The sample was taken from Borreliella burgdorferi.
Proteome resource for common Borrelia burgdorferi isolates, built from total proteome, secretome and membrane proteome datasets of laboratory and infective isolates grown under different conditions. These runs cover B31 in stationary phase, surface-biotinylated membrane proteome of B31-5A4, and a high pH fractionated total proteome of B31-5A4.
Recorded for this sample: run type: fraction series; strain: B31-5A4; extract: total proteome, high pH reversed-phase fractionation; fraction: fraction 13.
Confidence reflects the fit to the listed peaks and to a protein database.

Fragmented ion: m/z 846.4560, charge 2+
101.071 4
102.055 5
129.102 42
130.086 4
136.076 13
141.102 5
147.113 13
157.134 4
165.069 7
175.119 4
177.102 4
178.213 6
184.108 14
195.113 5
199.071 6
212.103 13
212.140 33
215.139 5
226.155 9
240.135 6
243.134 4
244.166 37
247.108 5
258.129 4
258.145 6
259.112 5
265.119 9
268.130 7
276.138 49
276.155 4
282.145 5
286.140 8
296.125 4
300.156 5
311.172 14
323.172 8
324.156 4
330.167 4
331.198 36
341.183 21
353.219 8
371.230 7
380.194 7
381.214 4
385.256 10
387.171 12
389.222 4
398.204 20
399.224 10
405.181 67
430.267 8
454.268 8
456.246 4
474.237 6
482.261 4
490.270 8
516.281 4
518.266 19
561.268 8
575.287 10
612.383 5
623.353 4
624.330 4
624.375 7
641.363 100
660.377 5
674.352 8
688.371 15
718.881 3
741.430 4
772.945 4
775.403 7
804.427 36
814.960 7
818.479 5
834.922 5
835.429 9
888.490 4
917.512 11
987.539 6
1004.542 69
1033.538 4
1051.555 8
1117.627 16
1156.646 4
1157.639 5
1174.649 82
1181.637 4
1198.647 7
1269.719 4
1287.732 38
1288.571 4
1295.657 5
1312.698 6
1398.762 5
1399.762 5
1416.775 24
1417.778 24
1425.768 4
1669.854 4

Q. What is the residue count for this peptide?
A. 15 residues.

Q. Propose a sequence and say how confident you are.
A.
1) M[+15.9949]KEIGISIYPNVSPK - 99%

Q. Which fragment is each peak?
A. 641.36 is y6+ | 1174.65 is y11+ | 1004.54 is y9+ | 405.18 is b3+ | 276.14 is b2+ | 129.10 is y1-H2O+ | 1287.73 is y12+ | 244.17 is y2+ | 804.43 is y7+ | 331.20 is y3+ | 212.14 is b2-CH4SO+ | 1417.78 is y13+ iso1 | 1416.78 is y13+ | 341.18 is b3-CH4SO+ | 398.20 is internal PNVS | 518.27 is b4+ | 1117.63 is y10+ | 688.37 is b6+ | 311.17 is internal PNV | 184.11 is internal PN-CO | 212.10 is internal PN | 147.11 is y1+ | 136.08 is immonium Y | 387.17 is b3-H2O+ | 917.51 is y8+ | 575.29 is b5+ | 226.16 is y2-H2O+ | 490.27 is a4+ | 1051.56 is b9+ | 454.27 is b4-CH4SO+ | 353.22 is internal KEI-H2O | 430.27 is y4+ | 624.38 is b6-CH4SO+ | 1198.65 is b11-CH4SO+ | 371.23 is internal KEI | 775.40 is b7+ | 987.54 is b9-CH4SO+ | 240.14 is internal KE-H2O | 258.15 is internal KE | 474.24 is internal YPNV | 660.38 is a6+ | 300.16 is internal EIG | 282.15 is internal EIG-H2O | 1157.64 is y11-H2O+ iso1 | 259.11 is b2-NH3+ | 215.14 is internal EI-CO | 1399.76 is y13-NH3+ | 102.06 is immonium E | 1398.76 is y13-H2O+ | 888.49 is b8+ | 243.13 is internal EI | 258.13 is b2-H2O+ | 1269.72 is y12-H2O+ | 130.09 is y1-NH3+ | 1156.65 is y11-H2O+ | 623.35 is y6-H2O+ | 772.95 is y14++ | 1033.54 is b9-H2O+

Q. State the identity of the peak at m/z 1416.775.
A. The peak at m/z 1416.775 comes from y13+, that is, the last 13 residues (EIGISIYPNVSPK), charge 1+.

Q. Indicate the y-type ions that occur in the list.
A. y1, y2, y3, y4, y6, y7, y8, y9, y10, y11, y12, y13 and y14.

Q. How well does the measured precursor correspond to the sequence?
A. Calculated m/z 846.4555 implies an error of +0.6 ppm.